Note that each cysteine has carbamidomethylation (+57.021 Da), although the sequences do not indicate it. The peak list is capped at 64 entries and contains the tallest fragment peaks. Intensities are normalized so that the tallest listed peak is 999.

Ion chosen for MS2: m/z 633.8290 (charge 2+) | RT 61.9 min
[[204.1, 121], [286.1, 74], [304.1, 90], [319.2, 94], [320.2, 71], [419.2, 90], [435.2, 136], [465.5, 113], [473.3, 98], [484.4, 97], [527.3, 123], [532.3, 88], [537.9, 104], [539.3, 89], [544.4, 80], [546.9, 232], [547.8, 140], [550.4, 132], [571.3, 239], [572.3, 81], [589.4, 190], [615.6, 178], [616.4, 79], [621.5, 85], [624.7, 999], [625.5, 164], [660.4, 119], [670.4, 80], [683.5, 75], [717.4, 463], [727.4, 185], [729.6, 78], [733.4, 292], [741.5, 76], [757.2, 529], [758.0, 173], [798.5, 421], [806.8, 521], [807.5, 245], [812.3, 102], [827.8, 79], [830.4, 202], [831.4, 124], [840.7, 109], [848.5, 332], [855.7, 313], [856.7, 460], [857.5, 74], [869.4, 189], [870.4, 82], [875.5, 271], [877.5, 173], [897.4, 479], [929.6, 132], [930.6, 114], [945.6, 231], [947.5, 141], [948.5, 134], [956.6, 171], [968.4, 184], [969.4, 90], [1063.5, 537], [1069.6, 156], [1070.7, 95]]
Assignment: TAFVMGASQGIGK
Posterior probability: 99%
Other possibilities: n/a
Modifications: none | Chemical formula: C55H91N15O17S | Theoretical neutral mass: 1265.6438 Da | Error: -0.3 ppm | Bonds covered: 6 of 12 | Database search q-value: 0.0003 | Taxon: Bacillus subtilis | Neutral mass: 1265.643 Da
What each peak is: 204.1 is y2 | 286.1 is y6-H2O++ | 419.2 is b4 | 532.3 is b5-H2O | 550.4 is b5 | 571.3 is y6-H2O | 572.3 is y6-H2O iso1 | 589.4 is y6 | 624.7 is prec-H2O++ | 660.4 is y7 | 717.4 is y8 | 830.4 is y9-H2O | 831.4 is y9-H2O iso1 | 848.5 is y9 | 875.5 is b9-H2O | 947.5 is y10 | 1063.5 is b11

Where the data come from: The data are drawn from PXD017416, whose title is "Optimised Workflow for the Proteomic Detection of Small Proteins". The sample material stems from Bacillus subtilis subsp. subtilis str. 168. The sample: strain: 168 trp+; material: cells; extract: trypsin digest; method: LTQ Orbitrap Elite, CID. Digestion enzyme: trypsin. The fragmentation method was CID. Fragment tolerance: 0.5 m/z.